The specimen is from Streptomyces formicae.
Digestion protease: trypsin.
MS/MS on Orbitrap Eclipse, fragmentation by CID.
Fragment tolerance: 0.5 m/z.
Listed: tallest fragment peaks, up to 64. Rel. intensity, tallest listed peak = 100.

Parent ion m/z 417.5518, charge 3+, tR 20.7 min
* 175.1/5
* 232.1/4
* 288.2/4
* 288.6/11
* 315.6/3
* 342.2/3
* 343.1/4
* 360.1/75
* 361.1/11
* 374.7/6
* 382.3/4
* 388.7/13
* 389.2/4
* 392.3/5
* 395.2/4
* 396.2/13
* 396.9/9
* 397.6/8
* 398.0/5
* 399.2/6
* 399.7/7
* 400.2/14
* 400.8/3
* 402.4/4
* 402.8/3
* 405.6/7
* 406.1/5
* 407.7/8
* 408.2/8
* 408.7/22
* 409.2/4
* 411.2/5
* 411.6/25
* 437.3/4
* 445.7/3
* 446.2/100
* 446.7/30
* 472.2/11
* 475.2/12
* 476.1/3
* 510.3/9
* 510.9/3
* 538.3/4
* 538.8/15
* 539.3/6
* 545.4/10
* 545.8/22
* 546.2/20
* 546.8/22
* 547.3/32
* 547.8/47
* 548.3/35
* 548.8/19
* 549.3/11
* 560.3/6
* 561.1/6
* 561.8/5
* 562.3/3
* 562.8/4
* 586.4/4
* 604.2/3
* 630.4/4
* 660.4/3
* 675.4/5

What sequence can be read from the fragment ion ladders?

Precursor m/z 417.5518, charge 3+, neutral mass 1249.634 Da.

For the y series, read from the C-terminus and start from water plus a proton (19.018):
y1 175.1: +156.1 = R
y2 232.1: +57.0 = G
y3 360.1: +128.0 = Q
y4 475.2: +115.1 = D
y5 604.2: +129.0 = E
y6 675.4: +71.2 = A
The last y ion falls 575.2 short of MH+, which corresponds to a gap, perhaps D + R, after taking off the terminal +304.21

So far the sequence reads {575.2}AEDQGR, with masses in place of the unread parts.

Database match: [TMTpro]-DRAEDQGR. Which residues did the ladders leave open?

[TMTpro]-DR accounts for the 575.2 gap (calc. 575.335).
The peptide's calculated mass is 1249.634 Da.

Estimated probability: 0.99
Interpreted peaks: y1 at 175.1; y2 at 232.1; y3 at 360.1; y4 at 475.2; y5 at 604.2; y6 at 675.4; b2^2+ at 288.6; b4^2+ at 388.7; b5^2+ at 446.2; b6^2+ at 510.3; b7^2+ at 538.8; a2 at 548.3; precursor-H2O^3+ at 411.6; y3 M+1 at 361.1; y4 M+1 at 476.1